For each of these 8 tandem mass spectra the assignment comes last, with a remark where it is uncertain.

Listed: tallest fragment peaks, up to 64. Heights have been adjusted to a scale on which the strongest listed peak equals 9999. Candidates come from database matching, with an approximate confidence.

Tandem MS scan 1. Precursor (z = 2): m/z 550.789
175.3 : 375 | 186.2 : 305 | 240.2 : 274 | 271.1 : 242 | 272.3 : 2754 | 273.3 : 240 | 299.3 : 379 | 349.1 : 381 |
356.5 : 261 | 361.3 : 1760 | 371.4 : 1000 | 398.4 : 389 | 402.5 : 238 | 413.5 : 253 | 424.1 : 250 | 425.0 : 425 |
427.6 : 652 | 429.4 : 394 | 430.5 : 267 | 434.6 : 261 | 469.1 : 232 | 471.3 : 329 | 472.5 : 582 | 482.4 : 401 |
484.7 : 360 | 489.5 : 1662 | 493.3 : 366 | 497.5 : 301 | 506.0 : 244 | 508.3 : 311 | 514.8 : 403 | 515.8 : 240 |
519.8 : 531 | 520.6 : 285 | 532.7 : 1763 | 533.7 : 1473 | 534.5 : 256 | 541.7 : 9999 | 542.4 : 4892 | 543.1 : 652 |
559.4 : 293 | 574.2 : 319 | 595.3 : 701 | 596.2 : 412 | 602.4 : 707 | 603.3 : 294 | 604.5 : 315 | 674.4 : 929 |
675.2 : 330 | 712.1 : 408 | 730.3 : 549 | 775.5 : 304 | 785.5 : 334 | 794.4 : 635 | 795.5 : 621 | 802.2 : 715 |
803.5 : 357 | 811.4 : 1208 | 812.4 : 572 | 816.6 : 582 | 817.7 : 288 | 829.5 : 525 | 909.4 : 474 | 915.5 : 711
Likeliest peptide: [Carbamidomethyl]-AGLQDSTVPR
Confidence in the match: 75%
Identified fragments:
y1: 175.3
b2: 186.2
y2: 272.3
b3: 299.3
y3: 371.4
y4: 472.5
prec-18^2+: 541.7
y5: 559.4
y6: 674.4
y6 13C: 675.2
b7: 730.3
b8-18: 811.4
b8: 829.5
y8: 915.5

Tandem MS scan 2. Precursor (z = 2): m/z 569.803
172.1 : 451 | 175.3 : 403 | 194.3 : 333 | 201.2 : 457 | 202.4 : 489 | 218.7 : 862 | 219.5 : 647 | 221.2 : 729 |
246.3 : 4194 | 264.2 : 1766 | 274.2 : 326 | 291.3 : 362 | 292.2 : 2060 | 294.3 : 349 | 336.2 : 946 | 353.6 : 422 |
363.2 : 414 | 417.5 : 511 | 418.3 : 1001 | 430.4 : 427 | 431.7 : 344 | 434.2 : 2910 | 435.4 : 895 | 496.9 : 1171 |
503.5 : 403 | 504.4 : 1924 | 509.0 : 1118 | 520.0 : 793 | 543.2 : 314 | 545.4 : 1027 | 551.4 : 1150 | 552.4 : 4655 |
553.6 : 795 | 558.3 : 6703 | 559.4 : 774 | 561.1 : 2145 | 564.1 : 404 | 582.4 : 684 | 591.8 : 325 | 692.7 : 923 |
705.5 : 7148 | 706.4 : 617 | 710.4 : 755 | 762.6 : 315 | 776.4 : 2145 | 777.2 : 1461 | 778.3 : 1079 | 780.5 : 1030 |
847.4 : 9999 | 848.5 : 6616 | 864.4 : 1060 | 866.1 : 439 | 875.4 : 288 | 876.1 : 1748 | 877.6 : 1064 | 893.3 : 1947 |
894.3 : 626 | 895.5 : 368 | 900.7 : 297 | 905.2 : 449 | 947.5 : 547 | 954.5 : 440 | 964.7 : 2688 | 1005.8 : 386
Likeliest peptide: [Carbamidomethyl]-SFAAFQALAR
Confidence in the match: 40%
Identified fragments:
y1: 175.3
y2: 246.3
a2: 264.2
b2-18: 274.2
b2: 292.2
b3: 363.2
y4: 430.4
b4: 434.2
b4 13C: 435.4
y5: 558.3
y5 13C: 559.4
prec-18^2+: 561.1
y6: 705.5
y6 13C: 706.4
y7: 776.4
b7: 780.5
y8: 847.4
y8 13C: 848.5
b8-18: 875.4
b8: 893.3
b8 13C: 894.3
b9-17: 947.5
b9: 964.7

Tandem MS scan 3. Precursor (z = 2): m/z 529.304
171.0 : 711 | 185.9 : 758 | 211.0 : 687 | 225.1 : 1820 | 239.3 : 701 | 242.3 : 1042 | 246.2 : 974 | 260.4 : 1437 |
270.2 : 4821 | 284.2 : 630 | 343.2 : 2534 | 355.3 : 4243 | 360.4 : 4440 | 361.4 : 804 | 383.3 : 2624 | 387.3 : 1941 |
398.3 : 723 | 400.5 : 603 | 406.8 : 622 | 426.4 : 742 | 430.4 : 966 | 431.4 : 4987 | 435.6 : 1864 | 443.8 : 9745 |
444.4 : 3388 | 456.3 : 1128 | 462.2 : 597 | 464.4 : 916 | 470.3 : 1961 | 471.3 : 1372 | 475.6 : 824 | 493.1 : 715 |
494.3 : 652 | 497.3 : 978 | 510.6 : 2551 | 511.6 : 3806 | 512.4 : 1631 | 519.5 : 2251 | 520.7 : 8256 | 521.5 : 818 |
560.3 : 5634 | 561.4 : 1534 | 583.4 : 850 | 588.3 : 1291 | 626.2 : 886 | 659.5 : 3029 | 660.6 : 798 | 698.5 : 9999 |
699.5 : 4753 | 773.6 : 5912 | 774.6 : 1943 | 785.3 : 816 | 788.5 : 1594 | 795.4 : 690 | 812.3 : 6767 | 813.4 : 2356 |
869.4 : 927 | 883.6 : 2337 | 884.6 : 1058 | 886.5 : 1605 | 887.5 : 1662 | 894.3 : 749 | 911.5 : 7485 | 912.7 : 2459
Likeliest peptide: AVINVEAGKR as its M+1 isotope
Confidence in the match: 85%
Protein: Laccase (M408DRAFT_330970, A0A0C2WHA0); Position in protein: 217-226
Identified fragments:
b3: 284.2
y3: 360.4
y3 13C: 361.4
y7^2+: 387.3
b4: 398.3
y4: 431.4
y8^2+: 443.8
b5: 497.3
y5: 560.3
y5 13C: 561.4
y6: 659.5
y6 13C: 660.6
y7: 773.6
y7 13C: 774.6
y8: 886.5

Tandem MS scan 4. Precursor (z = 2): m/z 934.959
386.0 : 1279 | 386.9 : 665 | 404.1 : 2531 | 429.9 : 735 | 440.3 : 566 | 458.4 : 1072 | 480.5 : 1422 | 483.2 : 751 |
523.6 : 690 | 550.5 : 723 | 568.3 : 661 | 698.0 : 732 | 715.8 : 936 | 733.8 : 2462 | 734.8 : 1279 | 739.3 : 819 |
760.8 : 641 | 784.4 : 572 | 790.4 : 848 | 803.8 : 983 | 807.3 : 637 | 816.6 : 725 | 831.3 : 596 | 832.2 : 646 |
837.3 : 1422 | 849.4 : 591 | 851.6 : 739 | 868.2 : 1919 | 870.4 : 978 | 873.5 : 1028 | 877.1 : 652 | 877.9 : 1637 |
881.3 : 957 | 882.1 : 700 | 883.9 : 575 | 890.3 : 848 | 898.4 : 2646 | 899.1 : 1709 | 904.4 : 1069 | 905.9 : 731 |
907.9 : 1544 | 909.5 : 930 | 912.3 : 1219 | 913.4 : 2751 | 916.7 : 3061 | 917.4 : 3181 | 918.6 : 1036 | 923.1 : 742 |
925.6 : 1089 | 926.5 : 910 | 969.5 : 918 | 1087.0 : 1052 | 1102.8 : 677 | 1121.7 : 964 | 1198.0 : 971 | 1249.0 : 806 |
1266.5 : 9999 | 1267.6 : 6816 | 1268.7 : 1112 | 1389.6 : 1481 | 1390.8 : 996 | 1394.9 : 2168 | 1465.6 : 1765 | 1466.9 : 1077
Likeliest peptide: [Carbamidomethyl]-SGSDAKPSLVSSTDWFK
Confidence in the match: 35%
Identified fragments:
b4-18: 386.0
b4: 404.1
y12^2+: 698.0
y7: 870.4
y8: 969.5
y11: 1266.5
y11 13C: 1267.6
b14: 1389.6
y12: 1394.9
y13: 1465.6

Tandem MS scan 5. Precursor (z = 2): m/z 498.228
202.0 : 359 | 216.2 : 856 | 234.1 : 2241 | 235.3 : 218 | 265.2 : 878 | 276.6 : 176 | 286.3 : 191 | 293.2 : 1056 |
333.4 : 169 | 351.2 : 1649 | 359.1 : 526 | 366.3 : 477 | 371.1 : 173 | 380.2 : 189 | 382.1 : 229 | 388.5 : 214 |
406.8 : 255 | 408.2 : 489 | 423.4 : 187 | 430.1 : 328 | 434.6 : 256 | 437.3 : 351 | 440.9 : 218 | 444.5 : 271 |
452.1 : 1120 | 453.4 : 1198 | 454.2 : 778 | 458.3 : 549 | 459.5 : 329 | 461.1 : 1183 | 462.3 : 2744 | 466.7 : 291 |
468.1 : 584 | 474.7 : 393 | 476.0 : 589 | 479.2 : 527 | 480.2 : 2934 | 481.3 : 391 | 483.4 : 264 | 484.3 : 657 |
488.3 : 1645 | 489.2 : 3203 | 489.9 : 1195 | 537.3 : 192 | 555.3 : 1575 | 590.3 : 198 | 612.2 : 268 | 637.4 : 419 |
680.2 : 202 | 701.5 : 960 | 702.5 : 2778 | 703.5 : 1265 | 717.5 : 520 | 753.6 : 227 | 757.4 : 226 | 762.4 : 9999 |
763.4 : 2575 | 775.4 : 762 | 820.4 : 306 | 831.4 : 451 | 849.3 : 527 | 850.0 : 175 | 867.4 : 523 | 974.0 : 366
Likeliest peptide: GYYQLDSK and a sodium ion in place of a proton (+21.982 Da), position not fixed by the fragments
Confidence in the match: 90%
Protein: DUF4360 domain-containing protein (M408DRAFT_200090, A0A0C2XA84); Position in protein: 110-117
Identified fragments:
y2-18: 216.2
y2: 234.1
y3: 371.1
prec-18^2+: 489.2
y5: 612.2
y6-18: 757.4
b6: 762.4
b6 13C: 763.4
y6: 775.4
b7-18: 831.4
b7: 849.3

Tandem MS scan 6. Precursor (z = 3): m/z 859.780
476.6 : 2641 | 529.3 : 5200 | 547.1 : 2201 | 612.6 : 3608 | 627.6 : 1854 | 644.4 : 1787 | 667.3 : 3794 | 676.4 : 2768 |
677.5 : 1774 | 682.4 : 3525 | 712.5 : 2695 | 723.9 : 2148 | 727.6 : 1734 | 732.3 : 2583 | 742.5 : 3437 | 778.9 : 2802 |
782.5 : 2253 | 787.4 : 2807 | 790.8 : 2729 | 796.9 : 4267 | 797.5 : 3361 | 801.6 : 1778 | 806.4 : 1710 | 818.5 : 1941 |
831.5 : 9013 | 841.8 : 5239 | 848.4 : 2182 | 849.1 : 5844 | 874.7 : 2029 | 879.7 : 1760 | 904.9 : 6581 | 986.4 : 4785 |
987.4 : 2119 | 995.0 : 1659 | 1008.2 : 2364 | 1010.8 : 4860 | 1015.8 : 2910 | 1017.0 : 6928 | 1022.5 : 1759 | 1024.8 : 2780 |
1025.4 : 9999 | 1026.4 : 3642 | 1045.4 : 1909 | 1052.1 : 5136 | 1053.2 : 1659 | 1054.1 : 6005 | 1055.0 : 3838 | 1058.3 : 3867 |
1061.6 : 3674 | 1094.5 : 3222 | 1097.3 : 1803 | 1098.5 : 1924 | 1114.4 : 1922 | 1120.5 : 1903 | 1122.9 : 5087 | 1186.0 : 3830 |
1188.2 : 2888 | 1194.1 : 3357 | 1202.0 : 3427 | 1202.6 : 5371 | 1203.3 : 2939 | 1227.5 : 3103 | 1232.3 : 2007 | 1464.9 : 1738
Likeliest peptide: DGLSVPLKLVDNVLQEDNVAD[Dehydrated]GER
Confidence in the match: 15%
Not ruled out: DGLSVPLKLVDNVLQED[Dehydrated]NVADGER [10%]; DGLSVPLKLVDNVLQEDNVADGE[Dehydrated]R [5%]
Identified fragments for the leading candidate:
y5: 529.3
b13^2+: 676.4
b7: 682.4
y7: 742.5
a8: 782.5
b15^2+: 796.9
y9: 986.4
y9 13C: 987.4
b10: 1022.5
b19^2+: 1025.4
y10: 1114.4
b23^2+: 1202.0
y22^2+: 1203.3
y11: 1227.5

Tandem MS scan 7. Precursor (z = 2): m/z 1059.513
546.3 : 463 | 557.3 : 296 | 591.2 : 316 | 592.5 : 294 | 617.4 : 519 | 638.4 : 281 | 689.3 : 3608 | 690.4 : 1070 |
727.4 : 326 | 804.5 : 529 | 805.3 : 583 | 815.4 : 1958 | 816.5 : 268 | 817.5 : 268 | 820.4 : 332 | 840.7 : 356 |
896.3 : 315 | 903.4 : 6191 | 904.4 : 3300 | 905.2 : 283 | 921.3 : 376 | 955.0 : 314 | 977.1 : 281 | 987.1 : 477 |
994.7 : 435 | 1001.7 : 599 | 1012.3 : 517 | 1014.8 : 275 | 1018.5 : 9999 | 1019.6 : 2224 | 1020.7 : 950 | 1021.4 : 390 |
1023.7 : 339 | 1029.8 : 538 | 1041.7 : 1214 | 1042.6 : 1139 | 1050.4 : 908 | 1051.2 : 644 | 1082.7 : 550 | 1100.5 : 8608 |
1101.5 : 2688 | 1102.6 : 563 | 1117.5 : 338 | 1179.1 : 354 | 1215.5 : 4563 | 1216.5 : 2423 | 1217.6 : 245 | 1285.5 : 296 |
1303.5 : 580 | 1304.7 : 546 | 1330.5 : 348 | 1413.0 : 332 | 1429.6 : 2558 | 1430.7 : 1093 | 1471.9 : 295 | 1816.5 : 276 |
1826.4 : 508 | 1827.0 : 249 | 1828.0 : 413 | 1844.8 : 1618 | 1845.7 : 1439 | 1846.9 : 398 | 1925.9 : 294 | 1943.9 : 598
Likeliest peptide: FYKLDVDDVGEAAQAAEVR and a sodium ion in place of a proton (+21.982 Da), position not fixed by the fragments
Confidence in the match: 90%
Protein: Thioredoxin domain-containing protein (M408DRAFT_327158, A0A0C3BJQ6); Position in protein: 10-28
Identified fragments:
b5: 689.3
b5 13C: 690.4
y7-17: 727.4
y8: 815.4
y8 13C: 816.5
b7: 903.4
b7 13C: 904.4
b8: 1018.5
b8 13C: 1019.6
prec-18^2+: 1050.4
y11-18: 1082.7
y11: 1100.5
y11 13C: 1101.5
b9: 1117.5
y12: 1215.5
y12 13C: 1216.5
b11-18: 1285.5
b11: 1303.5
y13: 1330.5
y14: 1429.6
y14 13C: 1430.7
b17: 1844.8
b17 13C: 1845.7
b18-18: 1925.9
b18: 1943.9

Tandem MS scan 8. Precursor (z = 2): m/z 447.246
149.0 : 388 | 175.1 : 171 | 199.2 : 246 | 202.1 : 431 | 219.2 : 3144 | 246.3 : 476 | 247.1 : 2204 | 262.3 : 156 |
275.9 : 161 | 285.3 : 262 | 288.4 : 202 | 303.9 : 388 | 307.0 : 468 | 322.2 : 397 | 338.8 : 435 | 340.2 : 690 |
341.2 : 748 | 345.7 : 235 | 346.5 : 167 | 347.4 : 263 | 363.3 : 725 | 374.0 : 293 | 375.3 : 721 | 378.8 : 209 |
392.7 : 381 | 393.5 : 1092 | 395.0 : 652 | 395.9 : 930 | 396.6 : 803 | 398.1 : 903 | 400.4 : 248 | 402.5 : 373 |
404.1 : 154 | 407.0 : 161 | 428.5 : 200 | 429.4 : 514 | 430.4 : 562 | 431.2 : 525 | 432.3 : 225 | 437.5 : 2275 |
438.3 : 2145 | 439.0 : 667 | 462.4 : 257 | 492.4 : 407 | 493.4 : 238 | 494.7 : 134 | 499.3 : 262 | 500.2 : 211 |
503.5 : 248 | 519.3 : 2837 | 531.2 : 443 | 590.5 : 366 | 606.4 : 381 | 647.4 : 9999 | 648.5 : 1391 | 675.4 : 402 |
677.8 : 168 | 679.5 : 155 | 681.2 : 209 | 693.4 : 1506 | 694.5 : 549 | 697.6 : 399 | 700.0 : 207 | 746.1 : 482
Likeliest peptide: FVGAGVTSR
Confidence in the match: 99%
Protein: Glycosyltransferase family 4 protein (M408DRAFT_76867, A0A0C2X2T2); Position in protein: 134-142
Identified fragments:
y1: 175.1
a2: 219.2
b2: 247.1
y2: 262.3
y3: 363.3
b4: 375.3
y4: 462.4
y5: 519.3
b6: 531.2
y7: 647.4
y7 13C: 648.5

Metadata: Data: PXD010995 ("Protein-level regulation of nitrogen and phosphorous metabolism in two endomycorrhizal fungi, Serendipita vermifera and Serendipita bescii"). The sample derives from Serendipita vermifera MAFF 305830. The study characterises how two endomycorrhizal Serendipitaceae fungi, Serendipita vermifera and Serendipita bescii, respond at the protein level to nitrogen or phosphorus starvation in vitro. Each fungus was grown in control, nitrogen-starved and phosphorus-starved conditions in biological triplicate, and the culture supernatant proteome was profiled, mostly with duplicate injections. The peptides result from digestion with trypsin. The fragment scans are low resolution (about ±0.5 m/z).